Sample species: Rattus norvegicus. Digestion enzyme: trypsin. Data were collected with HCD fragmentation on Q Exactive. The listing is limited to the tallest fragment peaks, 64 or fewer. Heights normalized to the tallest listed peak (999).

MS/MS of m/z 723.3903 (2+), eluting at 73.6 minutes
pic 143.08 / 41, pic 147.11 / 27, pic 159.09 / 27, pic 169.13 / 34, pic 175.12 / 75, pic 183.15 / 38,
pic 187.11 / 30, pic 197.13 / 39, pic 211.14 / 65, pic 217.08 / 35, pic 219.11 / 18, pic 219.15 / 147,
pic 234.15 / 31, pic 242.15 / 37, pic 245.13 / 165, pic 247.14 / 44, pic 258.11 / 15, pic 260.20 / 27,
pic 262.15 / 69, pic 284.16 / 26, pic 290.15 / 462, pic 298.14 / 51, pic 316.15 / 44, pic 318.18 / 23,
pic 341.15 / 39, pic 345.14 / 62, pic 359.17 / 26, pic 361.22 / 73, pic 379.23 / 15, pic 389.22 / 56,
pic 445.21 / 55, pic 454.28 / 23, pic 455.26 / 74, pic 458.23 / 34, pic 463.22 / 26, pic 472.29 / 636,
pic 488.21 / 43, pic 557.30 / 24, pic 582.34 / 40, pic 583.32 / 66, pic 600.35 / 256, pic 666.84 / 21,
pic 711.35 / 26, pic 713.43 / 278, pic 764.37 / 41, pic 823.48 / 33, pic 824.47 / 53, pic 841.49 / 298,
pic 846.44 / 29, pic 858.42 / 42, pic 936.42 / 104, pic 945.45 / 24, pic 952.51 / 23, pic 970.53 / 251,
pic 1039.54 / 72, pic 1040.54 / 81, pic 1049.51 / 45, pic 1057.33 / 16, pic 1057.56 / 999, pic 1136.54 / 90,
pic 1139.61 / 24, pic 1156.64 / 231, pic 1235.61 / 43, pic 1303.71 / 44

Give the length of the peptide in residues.
The peptide has 13 residues.

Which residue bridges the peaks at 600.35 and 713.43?
The two peaks differ by 113.08; this matches leucine or isoleucine (L/I), residue mass 113.08.

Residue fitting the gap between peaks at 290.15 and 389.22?
The distance between the peaks is 99.07, which fits the residue mass of valine (V), 99.07.

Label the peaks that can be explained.
175.12: y1, 262.15: y2, 472.29: y4, 600.35: y5, 713.43: y6, 841.49: y7, 970.53: y8, 1057.56: y9, 1156.64: y10, 1303.71: y11, 143.08: b2, 290.15: b3, 389.22: b4, 846.44: b8, 454.28: y4-H2O, 455.26: y4-NH3, 582.34: y5-H2O, 583.32: y5-NH3, 823.48: y7-H2O, 824.47: y7-NH3, 1040.54: y9-NH3, 1139.61: y10-NH3, 361.22: a4, 183.15: int PL-CO, 187.11: int VS, 211.14: int PL, 217.08: int SE, 219.11: int AF, 219.15: int FV-CO, 242.15: int QL, 247.14: int FV, 258.11: int EQ, 298.14: int VSE-H2O, 316.15: int VSE, 318.18: int AFV, 345.14: int SEQ, 463.22: int FVSE

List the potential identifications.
{"AAFVSEQLQPLSR": 0.99}

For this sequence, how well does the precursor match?
The expected m/z is 723.3910, making the error -1.0 ppm.

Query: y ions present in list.
y1, y2, y4, y5, y6, y7, y8, y9, y10 and y11.

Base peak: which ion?
m/z 1057.56 is due to y9, that is, the last 9 residues (SEQLQPLSR), charge 1+.

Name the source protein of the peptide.
Integrin alpha 3 variant B (Itga3, I4DUB5), residues 629 to 641 (not unique: other genes encoding it, 1).